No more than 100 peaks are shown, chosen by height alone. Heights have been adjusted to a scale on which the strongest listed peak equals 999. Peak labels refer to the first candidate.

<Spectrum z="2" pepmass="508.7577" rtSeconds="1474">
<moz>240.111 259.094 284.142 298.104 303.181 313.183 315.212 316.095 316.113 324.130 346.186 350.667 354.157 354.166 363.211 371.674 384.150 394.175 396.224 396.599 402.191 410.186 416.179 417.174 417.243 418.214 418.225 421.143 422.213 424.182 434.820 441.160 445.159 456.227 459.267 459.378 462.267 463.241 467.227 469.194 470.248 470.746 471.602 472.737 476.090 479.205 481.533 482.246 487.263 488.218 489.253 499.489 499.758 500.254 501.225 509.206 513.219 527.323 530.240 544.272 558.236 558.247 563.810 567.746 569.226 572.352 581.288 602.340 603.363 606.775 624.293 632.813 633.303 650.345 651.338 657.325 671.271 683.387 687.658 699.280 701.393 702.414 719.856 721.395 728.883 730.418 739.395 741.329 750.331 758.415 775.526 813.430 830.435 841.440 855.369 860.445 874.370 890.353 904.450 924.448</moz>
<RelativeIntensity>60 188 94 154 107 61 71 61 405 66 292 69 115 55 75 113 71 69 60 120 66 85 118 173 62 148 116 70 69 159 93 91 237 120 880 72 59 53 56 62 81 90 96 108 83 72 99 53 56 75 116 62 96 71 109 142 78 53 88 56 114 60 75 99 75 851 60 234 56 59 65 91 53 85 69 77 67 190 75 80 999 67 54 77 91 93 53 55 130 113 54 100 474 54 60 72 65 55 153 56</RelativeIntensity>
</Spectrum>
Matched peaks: b_3-H2O = 298.104; b_3 = 316.113; y_3 = 346.186; b_4 = 445.159; y_4 = 459.267; b_5 = 558.236; y_5 = 572.352; y_6-H2O = 683.387; y_6 = 701.393; y_7 = 830.435
Sequence: DAEELLNGR - 0.99
Molecular formula: C41H69N13O17 | Explained intensity: 38% | Bonds covered: 5 of 8 | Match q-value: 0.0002 | Protein match: TPR domain protein (BruAb1_0425, Q57EW3) | Residues: 248-256 | Residues whose order the peaks leave open: D1-A2, N7-R9

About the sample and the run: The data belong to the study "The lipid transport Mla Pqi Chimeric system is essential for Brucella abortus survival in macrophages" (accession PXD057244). Sample source (organism): Brucella abortus. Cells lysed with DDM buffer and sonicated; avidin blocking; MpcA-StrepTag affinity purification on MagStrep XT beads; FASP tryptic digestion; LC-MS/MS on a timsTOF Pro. Digestion enzyme: trypsin. Acquisition instrument: timsTOF Pro.